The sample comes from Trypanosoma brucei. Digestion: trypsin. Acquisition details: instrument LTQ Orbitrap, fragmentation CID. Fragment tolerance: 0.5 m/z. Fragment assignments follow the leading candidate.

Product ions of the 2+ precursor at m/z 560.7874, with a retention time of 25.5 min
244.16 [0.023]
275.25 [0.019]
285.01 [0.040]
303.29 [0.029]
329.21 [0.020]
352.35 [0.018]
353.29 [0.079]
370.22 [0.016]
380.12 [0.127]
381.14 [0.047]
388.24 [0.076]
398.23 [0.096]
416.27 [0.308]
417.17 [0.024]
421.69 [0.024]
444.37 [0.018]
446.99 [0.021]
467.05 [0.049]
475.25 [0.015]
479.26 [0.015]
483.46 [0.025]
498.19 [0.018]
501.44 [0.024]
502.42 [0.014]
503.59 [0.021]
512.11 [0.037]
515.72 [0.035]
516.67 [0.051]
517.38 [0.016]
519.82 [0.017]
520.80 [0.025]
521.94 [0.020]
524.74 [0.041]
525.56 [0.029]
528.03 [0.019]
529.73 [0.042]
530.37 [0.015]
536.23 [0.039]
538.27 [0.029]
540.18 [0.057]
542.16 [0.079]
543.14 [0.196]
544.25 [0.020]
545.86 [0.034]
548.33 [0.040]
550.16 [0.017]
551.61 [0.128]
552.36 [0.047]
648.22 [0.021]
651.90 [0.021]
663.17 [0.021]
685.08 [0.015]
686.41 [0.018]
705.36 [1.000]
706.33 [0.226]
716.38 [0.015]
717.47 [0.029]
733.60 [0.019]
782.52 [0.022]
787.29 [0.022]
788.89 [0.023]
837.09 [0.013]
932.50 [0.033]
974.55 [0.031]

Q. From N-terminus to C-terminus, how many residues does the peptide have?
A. 11 residues in total.

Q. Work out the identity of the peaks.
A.
m/z 705.36: y6+
m/z 353.29: y6++
m/z 932.50: y9+ +GGI
m/z 303.29: b4+
m/z 416.27: b5+ +I
m/z 717.47: b8+ +PGF
m/z 974.55: b10+ +EQ
m/z 398.23: b5-H2O+
m/z 388.24: a5+
m/z 551.61: precursor-H2O++
m/z 417.17: b5+ iso1
m/z 706.33: y6+ iso1

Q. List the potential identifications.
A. STGGIPGFEQK
ID confidence: 0.99

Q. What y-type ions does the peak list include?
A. y6 and y9.

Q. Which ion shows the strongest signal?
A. The peak at m/z 705.36 is the ion y6+, which here means the last 6 residues (PGFEQK), charge 1+.

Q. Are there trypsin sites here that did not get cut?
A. No site was missed.

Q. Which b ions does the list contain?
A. b4, b5, b8 and b10.